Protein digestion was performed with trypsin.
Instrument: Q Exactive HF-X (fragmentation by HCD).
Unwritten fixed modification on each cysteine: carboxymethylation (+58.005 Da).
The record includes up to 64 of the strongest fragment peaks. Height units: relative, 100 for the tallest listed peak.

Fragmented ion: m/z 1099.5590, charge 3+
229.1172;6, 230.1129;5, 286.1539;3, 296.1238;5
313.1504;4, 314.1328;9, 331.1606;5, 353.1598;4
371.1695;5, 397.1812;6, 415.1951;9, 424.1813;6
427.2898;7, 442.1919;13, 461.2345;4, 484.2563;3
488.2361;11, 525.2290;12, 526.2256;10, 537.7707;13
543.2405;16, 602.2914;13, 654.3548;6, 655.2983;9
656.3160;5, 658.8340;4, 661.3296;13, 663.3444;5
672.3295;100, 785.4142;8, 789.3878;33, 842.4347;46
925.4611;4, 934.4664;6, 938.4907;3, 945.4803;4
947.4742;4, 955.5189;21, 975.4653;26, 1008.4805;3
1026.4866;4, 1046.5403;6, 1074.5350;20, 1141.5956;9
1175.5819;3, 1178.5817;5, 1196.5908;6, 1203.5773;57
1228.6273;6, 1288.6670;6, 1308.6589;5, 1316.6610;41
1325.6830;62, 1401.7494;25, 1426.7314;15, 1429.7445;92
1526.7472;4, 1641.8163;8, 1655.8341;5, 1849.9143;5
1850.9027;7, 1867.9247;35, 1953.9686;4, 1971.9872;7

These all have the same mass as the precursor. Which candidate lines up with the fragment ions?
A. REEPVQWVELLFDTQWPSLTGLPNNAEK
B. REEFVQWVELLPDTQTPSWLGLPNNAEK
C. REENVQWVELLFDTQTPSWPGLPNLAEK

Answer: B
The number of matched b and y ions is 10 for A, 28 for B and 2 for C.

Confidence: confident
Peak assignments:
461.2345 y4
672.3295 y6
785.4142 y7
842.4347 y8
955.5189 y9
1141.5956 y10
1228.6273 y11
1325.6830 y12
663.3444 y12²⁺
1426.7314 y13
1655.8341 y15
1867.9247 y17
934.4664 y17²⁺
286.1539 b2
415.1951 b3
661.3296 b5
789.3878 b6
975.4653 b7
488.2361 b7²⁺
1074.5350 b8
537.7707 b8²⁺
1203.5773 b9
602.2914 b9²⁺
1316.6610 b10
658.8340 b10²⁺
1429.7445 b11
1641.8163 b13
1971.9872 b16
655.2983 y6-NH3
938.4907 y9-NH3
1308.6589 y12-NH3
1849.9143 y17-H2O
1850.9027 y17-NH3
925.4611 y17-H2O²⁺
397.1812 b3-H2O
1953.9686 b16-H2O
947.4742 a7
1046.5403 a8
1175.5819 a9
1288.6670 a10
1401.7494 a11
229.1172 int(VE)
230.1129 int(TQ)
296.1238 int(PDT-H2O)
313.1504 int(TQT-H2O)
314.1328 int(PDT)
331.1606 int(TQT)
353.1598 int(PSW-H2O)
371.1695 int(PSW)
442.1919 int(PDTQ)
484.2563 int(PSWL)
526.2256 int(PNNAE)
543.2405 int(PDTQT)
654.3548 int(PSWLGL)